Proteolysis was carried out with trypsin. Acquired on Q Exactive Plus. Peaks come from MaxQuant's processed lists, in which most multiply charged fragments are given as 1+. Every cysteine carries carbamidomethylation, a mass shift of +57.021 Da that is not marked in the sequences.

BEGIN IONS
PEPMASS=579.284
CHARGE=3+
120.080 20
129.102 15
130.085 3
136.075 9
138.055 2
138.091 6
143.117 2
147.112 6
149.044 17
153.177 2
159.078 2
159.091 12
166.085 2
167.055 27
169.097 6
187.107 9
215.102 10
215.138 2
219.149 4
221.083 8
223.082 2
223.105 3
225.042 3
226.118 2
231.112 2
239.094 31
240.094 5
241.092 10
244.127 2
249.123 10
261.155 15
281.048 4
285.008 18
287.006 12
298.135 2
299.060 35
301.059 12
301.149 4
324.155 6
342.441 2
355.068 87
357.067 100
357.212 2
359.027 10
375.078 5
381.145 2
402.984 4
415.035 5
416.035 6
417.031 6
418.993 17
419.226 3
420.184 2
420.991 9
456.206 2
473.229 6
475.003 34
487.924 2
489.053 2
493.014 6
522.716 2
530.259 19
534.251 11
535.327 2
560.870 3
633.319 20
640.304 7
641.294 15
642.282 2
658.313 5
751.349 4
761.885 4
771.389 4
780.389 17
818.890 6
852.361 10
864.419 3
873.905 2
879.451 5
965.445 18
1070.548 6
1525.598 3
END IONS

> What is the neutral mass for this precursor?
It comes to 1734.830 Da, via (m/z − 1.00728) × 3.

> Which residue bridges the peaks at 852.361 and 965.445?
The observed gap, 113.084, agrees with the residue mass of leucine or isoleucine (L/I), 113.084.

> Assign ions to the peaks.
147.112: y1 +K, 261.155: y2 +N, 473.229: y4 +PD, 530.259: y5 +G, 658.313: y6 +Q, 771.389: y7 +I, 1070.548: y10 +ADL, 818.890: y15++, 215.102: b2 +VD, 852.361: b8, 965.445: b9 +L, 129.102: y1-H2O, 130.085: y1-NH3, 244.127: y2-NH3, 456.206: y4-NH3, 640.304: y6-H2O, 641.294: y6-NH3, 187.107: a2, 159.091: imm W

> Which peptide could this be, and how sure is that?
VDWAGHADLIQGPDNK
Probability correct: 99%

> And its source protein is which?
Glycoside hydrolase 43 family protein (BKM63_21540, A0A1J7CK18), residues 303 to 318; it is shared, with other genes numbering 1.

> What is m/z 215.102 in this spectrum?
m/z 215.102: b2, the first 2 residues (VD), charge 1+.

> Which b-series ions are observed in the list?
b2, b8 and b9.

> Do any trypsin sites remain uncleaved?
Count: 0.